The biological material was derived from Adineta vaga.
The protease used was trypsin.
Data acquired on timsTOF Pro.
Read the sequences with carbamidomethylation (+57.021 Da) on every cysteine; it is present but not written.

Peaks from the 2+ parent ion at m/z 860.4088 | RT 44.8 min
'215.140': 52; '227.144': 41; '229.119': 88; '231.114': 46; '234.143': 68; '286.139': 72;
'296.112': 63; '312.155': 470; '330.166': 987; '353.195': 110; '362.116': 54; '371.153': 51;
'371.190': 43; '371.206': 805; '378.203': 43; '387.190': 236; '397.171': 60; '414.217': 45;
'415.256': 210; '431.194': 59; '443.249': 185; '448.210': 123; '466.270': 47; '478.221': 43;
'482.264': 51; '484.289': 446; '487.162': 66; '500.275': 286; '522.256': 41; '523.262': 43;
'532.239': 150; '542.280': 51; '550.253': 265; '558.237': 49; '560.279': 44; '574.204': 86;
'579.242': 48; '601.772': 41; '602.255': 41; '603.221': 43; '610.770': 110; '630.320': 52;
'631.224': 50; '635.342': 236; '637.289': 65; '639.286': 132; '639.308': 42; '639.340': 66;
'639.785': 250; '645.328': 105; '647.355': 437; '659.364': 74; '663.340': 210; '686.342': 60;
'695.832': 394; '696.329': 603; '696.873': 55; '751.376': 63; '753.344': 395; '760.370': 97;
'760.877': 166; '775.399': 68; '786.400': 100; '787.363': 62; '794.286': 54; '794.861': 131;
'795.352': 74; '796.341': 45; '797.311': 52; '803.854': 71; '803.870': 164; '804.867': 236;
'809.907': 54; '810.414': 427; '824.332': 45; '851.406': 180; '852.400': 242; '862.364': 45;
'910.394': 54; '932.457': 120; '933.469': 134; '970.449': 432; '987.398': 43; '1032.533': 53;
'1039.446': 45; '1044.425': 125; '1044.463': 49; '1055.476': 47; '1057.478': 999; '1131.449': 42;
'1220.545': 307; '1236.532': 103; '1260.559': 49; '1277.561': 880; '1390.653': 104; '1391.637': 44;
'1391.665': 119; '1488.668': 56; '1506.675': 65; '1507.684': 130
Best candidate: ITDLGYSCYYIHSK - 99%
Modified residues: only the fixed ones | Formula: C78H114N18O24S | Bonds covered: 13 of 13 | Observed mass: 1718.803 Da
Fragment assignments: 234.143 y2 | 371.206 y3 | 484.289 y4 | 647.355 y5 | 810.414 y6 | 970.449 y7 | 1057.478 y8 | 1220.545 y9 | 610.770 y9++ | 1277.561 y10 | 639.286 y10++ | 1390.653 y11 | 695.832 y11++ | 753.344 y12++ | 803.870 y13++ | 215.140 b2 | 330.166 b3 | 443.249 b4 | 500.275 b5 | 663.340 b6 | 910.394 b8 | 1236.532 b10 | 787.363 b13++ | 353.195 y3-H2O | 466.270 y4-H2O | 630.320 y5-NH3 | 601.772 y9-H2O++ | 602.255 y9-NH3++ | 1260.559 y10-NH3 | 1488.668 y12-NH3 | 794.861 y13-H2O++ | 795.352 y13-NH3++ | 312.155 b3-H2O | 482.264 b5-H2O | 645.328 b6-H2O | 415.256 a4 | 635.342 a6 | 851.406 precursor-H2O++ | 229.119 internal DL | 286.139 internal DLG | 387.190 internal TDLG | 414.217 internal YIH | 696.329 y11++ isotope | 1391.665 y11 isotope